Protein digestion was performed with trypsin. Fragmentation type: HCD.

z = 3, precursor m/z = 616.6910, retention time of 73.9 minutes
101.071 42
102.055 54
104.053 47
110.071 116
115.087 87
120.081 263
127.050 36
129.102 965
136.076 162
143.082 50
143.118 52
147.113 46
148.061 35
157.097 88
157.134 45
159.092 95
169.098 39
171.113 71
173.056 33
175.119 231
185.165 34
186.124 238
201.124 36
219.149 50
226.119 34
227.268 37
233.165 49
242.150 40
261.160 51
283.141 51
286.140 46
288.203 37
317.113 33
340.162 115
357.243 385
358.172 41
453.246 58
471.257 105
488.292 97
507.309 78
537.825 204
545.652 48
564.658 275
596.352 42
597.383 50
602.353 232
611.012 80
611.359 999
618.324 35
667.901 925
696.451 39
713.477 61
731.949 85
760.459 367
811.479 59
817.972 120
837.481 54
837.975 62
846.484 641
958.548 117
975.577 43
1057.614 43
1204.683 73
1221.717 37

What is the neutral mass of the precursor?
It comes to 1847.051 Da, via (m/z − 1.00728) × 3.

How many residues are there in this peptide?
It has 16 residues.

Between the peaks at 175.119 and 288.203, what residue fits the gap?
Gap 113.084: leucine or isoleucine (L/I), residue mass 113.084.

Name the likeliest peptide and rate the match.
(carb)-IGDGKIFVFDVARVIR (very likely)

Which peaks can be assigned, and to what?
[(120.081, "imm. F"), (129.102, "a1"), (143.118, "int VA-CO"), (157.097, "b1"), (171.113, "int VA"), (173.056, "int GD"), (175.119, "y1"), (186.124, "a2"), (233.165, "int IF-CO"), (261.160, "int IF"), (286.140, "int DVA"), (288.203, "y2"), (357.243, "y6²⁺"), (358.172, "int GDGK"), (488.292, "y8²⁺"), (507.309, "y13³⁺"), (537.825, "y9²⁺"), (545.652, "y14³⁺"), (564.658, "y15³⁺"), (597.383, "y5-NH3"), (602.353, "y10-H2O²⁺"), (611.012, "precursor-NH3³⁺"), (611.359, "y10²⁺"), (667.901, "y11²⁺"), (696.451, "y6-NH3"), (713.477, "y6"), (731.949, "y12²⁺"), (760.459, "y13²⁺"), (811.479, "y7-NH3"), (817.972, "y14²⁺"), (837.481, "b15²⁺"), (837.975, "y15-NH3²⁺"), (846.484, "y15²⁺"), (958.548, "y8-NH3"), (975.577, "y8"), (1057.614, "y9-NH3"), (1204.683, "y10-NH3"), (1221.717, "y10")]